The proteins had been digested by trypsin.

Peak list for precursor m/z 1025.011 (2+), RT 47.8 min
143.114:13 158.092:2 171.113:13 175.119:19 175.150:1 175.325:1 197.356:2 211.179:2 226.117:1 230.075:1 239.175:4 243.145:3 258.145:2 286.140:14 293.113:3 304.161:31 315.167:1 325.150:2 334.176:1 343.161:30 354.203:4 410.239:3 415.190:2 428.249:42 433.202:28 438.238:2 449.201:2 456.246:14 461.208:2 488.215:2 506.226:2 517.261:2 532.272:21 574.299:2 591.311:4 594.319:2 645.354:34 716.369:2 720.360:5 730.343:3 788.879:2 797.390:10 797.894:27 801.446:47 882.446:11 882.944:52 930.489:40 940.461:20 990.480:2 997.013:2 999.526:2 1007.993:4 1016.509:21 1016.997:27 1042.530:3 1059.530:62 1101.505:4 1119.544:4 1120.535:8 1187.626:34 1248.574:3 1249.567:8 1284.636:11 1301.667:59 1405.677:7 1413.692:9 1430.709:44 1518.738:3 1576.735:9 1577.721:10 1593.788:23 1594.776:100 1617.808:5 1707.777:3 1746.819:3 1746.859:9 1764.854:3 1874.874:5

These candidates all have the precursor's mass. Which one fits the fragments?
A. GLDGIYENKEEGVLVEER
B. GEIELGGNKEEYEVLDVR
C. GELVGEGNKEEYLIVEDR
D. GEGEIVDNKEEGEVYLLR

Candidate A. b and y ions with a match: 21 for A, 2 for B, 5 for C and 2 for D.

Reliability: very high, 99%
Fragment annotation:
175.119  y(1)
304.161  y(2)
433.202  y(3)
532.272  y(4)
645.354  y(5)
801.446  y(7)
930.489  y(8)
1059.530  y(9)
1187.626  y(10)
594.319  y(10)^2
1301.667  y(11)
1430.709  y(12)
1593.788  y(13)
797.390  y(13)^2
882.446  y(15)^2
171.113  b(2)
286.140  b(3)
343.161  b(4)
456.246  b(5)
990.480  b(9)
1248.574  b(11)
158.092  y(1)-NH3
415.190  y(3)-H2O
1284.636  y(11)-NH3
1413.692  y(12)-NH3
1576.735  y(13)-NH3
788.879  y(13)-NH3^2
1746.859  y(15)-NH3
325.150  b(4)-H2O
438.238  b(5)-H2O
730.343  b(7)-H2O
258.145  a(3)
315.167  a(4)
428.249  a(5)
243.145  NK internal
293.113  YE internal
334.176  GIY internal
449.201  DGIY internal